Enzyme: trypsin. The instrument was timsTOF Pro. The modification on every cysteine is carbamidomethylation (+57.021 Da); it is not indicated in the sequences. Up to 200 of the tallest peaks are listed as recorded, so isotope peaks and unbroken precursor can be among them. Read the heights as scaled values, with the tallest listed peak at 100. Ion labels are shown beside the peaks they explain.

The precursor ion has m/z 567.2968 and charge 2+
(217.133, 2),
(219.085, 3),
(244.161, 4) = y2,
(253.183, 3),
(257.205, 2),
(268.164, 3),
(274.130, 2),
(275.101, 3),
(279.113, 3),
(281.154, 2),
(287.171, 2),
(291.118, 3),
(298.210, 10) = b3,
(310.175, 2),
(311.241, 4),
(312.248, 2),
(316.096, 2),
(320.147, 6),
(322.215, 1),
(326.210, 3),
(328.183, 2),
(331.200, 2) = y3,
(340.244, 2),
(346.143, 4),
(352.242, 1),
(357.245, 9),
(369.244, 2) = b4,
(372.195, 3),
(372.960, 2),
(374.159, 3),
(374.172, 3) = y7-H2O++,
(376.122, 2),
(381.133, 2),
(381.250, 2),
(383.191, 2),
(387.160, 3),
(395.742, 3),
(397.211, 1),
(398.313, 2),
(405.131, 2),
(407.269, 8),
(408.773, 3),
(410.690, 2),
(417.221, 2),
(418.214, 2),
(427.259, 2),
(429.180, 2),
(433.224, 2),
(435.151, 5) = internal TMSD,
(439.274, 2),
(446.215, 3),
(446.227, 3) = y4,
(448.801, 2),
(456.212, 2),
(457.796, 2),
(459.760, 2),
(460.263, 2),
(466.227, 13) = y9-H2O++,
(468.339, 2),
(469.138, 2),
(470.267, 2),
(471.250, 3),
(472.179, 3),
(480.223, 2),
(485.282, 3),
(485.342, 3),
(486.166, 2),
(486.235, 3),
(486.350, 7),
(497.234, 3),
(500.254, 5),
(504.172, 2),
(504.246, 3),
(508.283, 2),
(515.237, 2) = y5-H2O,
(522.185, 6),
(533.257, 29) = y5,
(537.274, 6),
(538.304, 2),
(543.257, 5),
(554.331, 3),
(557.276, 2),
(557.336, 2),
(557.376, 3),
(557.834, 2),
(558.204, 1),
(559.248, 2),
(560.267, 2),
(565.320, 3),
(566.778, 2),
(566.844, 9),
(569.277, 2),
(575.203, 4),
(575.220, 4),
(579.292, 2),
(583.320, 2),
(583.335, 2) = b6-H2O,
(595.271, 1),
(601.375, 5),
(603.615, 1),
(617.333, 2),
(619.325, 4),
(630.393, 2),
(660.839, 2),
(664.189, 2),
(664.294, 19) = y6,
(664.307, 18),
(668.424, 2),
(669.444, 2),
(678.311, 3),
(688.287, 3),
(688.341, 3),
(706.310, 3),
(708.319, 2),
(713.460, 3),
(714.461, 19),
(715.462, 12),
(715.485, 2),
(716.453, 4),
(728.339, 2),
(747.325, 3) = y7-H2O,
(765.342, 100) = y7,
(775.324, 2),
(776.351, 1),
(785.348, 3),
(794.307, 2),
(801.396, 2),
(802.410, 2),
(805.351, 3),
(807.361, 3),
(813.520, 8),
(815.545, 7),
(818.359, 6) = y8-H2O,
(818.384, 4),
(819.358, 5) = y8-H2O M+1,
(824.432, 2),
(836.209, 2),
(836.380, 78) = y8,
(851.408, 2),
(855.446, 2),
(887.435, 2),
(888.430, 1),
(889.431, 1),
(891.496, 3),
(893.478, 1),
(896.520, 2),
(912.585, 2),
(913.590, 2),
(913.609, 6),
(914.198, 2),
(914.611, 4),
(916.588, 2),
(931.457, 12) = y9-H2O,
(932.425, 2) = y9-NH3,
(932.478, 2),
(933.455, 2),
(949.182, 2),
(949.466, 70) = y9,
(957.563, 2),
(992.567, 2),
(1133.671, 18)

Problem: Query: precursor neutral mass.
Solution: Result 1132.579 Da; calc: (m/z − 1.00728) × 2.

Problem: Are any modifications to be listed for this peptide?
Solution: No, nothing to report.

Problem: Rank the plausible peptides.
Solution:
#1 AILATMSDSPK (high)

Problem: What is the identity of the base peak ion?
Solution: The ion observed at m/z 765.342 is y7. It represents the last 7 residues (TMSDSPK), charge 1+.